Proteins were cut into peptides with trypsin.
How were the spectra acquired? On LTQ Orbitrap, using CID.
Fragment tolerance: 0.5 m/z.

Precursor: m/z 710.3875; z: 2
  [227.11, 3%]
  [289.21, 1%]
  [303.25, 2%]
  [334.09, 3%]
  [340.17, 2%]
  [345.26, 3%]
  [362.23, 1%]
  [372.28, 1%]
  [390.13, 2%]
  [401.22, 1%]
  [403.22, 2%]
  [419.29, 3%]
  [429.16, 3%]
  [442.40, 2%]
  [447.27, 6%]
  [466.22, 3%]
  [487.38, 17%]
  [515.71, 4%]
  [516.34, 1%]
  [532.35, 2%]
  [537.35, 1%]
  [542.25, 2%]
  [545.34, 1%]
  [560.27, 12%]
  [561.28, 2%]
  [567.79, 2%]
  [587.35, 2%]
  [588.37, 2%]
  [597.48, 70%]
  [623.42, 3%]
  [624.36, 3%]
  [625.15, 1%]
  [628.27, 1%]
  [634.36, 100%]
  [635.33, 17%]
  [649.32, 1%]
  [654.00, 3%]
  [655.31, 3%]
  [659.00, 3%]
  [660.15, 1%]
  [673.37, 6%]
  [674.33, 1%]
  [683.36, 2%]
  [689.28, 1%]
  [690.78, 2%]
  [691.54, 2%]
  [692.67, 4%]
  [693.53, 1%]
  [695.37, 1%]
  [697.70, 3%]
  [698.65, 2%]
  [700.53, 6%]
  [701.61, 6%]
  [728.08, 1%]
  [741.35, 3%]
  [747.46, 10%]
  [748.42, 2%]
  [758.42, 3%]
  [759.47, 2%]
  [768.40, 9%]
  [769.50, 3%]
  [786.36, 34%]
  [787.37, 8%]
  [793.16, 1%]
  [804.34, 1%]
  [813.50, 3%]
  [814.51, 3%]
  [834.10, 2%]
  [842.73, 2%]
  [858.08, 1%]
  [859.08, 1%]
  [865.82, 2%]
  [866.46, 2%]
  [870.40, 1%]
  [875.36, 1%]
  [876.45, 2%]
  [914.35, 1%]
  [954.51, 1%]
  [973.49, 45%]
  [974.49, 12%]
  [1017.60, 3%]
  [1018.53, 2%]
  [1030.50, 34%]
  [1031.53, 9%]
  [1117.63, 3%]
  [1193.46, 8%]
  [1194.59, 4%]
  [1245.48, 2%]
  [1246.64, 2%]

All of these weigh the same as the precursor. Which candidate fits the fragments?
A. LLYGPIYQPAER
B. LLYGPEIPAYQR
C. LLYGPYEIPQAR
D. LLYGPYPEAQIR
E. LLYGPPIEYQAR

Option B: LLYGPEIPAYQR. For the b and y ions, the match counts are 12 for A, 21 for B, 12 for C, 13 for D and 13 for E.

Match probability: 0.99
Annotated peaks:
227.11 b2
390.13 b3
419.29 a4
429.16 b4-H2O
447.27 b4
466.22 y3
487.38 y8^2+
597.48 y10^2+
634.36 y5
635.33 y5 iso1
654.00 y11^2+
655.31 b6-H2O
673.37 b6
674.33 b6 iso1
747.46 y6
748.42 y6 iso1
758.42 a7
768.40 b7-H2O
769.50 b7-H2O iso1
786.36 b7
787.37 b7 iso1
973.49 y8
974.49 y8 iso1
1030.50 y9
1031.53 y9 iso1
1117.63 b10
1193.46 y10
1194.59 y10 iso1